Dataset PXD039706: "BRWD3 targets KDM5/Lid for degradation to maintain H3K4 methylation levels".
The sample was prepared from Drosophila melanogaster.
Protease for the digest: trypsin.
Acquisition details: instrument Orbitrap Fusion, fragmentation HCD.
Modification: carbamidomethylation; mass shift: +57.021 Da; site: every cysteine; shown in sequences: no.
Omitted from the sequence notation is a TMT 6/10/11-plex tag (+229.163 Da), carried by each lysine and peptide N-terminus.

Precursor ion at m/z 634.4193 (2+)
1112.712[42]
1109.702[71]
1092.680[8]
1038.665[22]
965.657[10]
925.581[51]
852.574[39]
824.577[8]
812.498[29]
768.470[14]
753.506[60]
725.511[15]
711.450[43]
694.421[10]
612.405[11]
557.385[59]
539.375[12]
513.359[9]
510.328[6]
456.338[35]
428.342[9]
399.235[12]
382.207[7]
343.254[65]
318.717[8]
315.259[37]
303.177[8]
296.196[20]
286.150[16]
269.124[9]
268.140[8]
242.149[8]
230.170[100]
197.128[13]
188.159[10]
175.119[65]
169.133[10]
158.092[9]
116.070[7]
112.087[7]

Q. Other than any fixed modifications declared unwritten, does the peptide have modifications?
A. Modifications to report: none.

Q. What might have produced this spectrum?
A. LITPVVLQR (99%)

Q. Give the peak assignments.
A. intact tag at 230.170 | b1 at 343.254 | y1 at 175.119 | b5 at 753.506 | b3 at 557.385 | y8 at 925.581 | y6 at 711.450 | b6 at 852.574 | a1 at 315.259 | b2 at 456.338 | y7 at 812.498 | internal PVV at 296.196 | y2-NH3 at 286.150 | a5 at 725.511 | internal PV at 197.128 | b3-H2O at 539.375 | y3-NH3 at 399.235 | b7 at 965.657 | y6-NH3 at 694.421 | internal PV-CO at 169.133 | y1-NH3 at 158.092 | a2 at 428.342 | internal LQ at 242.149 | y2 at 303.177 | a6 at 824.577 | imm R-NH3 at 112.087

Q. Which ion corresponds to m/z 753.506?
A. m/z 753.506 is assigned as b5, that is, the first 5 residues (LITPV), charge 1+.

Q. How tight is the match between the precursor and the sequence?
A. theoretical_mz=634.4186; error=+1.1 ppm.